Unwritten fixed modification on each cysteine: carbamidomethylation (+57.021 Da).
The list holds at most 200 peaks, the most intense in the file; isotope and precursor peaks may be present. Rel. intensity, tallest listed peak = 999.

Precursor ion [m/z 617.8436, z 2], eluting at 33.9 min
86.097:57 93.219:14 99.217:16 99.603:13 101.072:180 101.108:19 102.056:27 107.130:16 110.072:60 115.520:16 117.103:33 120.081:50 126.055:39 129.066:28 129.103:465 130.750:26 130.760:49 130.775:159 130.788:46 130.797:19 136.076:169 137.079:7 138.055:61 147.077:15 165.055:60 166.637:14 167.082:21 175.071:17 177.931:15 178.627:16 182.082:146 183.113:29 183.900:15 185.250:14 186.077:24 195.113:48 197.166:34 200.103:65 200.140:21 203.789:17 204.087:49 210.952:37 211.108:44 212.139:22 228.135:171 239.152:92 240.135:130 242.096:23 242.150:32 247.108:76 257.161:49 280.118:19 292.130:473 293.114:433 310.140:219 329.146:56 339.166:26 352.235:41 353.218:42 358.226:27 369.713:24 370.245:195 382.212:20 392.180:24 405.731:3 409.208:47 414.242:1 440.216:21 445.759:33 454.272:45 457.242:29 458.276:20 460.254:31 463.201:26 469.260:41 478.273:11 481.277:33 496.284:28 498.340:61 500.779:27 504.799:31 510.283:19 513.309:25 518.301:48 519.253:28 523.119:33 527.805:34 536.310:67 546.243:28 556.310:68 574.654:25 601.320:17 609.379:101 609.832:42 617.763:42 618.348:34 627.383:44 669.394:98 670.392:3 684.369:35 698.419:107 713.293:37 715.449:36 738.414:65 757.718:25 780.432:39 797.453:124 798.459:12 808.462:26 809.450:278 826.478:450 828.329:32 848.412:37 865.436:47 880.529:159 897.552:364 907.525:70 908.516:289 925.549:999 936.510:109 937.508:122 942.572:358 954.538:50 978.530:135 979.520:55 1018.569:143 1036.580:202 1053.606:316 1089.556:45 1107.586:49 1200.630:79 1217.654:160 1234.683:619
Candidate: KQLKEAQVQY (confident)
Chemical formula: C55H91N15O17 | Monoisotopic mass: 1233.6717 Da | Backbone bonds with an ion: 8 of 9 | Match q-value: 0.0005 | Protein match: Asparagine synthetase [glutamine-hydrolyzing] (ASNS, P08243) | Residues: 272-281 | Measured neutral mass: 1233.673 Da
Fragment annotation: 182.08 y_1, 310.14 y_2, 409.21 y_3, 865.44 y_7, 978.53 y_8, 257.16 b_2, 370.25 b_3, 498.34 b_4, 627.38 b_5, 698.42 b_6, 826.48 b_7, 925.55 b_8, 1053.61 b_9, 292.13 y_2-H2O, 293.11 y_2-NH3, 392.18 y_3-NH3, 519.25 y_4-H2O, 848.41 y_7-NH3, 1089.56 y_9-NH3, 239.15 b_2-H2O, 240.14 b_2-NH3, 352.24 b_3-H2O, 353.22 b_3-NH3, 808.46 b_7-H2O, 809.45 b_7-NH3, 908.52 b_8-NH3, 454.27 b_8-H2O^2+, 1036.58 b_9-NH3, 518.30 b_9-H2O^2+, 101.11 a_1, 897.55 a_8, 1234.68 p, 200.10 AQ internal, 200.14 QV-CO internal, 228.14 QV internal, 242.15 QL internal, 329.15 EAQ internal, 457.24 KEAQ internal, 86.10 L/I immonium, 101.07 Q immonium, 102.06 E immonium, 136.08 Y immonium, 137.08 Y immonium M+1

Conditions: Sample species: Homo sapiens. Undigested sample; no protease applied. The instrument was Q Exactive HF.